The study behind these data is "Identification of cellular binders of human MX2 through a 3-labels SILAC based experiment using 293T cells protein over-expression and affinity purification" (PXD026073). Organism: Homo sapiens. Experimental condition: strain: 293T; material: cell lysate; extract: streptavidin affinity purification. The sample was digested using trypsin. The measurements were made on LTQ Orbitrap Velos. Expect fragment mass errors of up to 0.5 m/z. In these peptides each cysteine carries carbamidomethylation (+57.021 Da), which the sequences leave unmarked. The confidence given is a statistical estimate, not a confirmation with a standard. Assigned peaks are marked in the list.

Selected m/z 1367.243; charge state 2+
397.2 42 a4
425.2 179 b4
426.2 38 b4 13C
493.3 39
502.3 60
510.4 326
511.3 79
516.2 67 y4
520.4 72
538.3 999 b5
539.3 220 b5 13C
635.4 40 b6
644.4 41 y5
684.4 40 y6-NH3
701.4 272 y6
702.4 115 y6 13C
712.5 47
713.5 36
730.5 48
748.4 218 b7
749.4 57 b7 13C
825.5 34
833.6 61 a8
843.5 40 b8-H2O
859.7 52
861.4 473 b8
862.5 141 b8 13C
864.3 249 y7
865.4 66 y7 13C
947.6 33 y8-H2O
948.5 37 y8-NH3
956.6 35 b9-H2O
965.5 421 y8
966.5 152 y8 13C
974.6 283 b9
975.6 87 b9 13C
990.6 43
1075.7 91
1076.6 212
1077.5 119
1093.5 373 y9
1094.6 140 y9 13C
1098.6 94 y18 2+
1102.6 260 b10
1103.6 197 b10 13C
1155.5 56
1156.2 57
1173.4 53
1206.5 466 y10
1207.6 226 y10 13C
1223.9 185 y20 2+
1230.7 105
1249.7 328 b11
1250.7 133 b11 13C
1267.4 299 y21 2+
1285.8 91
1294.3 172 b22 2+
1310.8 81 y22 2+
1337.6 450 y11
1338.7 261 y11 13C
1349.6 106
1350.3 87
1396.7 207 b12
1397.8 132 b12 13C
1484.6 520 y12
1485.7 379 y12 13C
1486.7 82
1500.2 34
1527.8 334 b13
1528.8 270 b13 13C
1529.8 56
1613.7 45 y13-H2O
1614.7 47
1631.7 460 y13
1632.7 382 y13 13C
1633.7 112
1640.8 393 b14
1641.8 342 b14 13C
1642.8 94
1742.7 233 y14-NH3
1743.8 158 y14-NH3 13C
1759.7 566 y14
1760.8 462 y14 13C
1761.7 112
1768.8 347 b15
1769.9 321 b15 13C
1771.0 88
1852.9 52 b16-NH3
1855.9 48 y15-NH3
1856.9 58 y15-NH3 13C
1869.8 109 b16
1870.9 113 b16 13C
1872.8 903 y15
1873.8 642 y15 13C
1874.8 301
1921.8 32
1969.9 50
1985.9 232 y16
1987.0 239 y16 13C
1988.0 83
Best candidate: ISSHIPLIIQFFMLQTYGQQLQK
Certainty: secure, 99%
Also possible: -
Mods: none; Elemental formula: C128H201N31O33S; Monoisotopic mass: 2732.4724 Da; Bonds covered: 20 of 22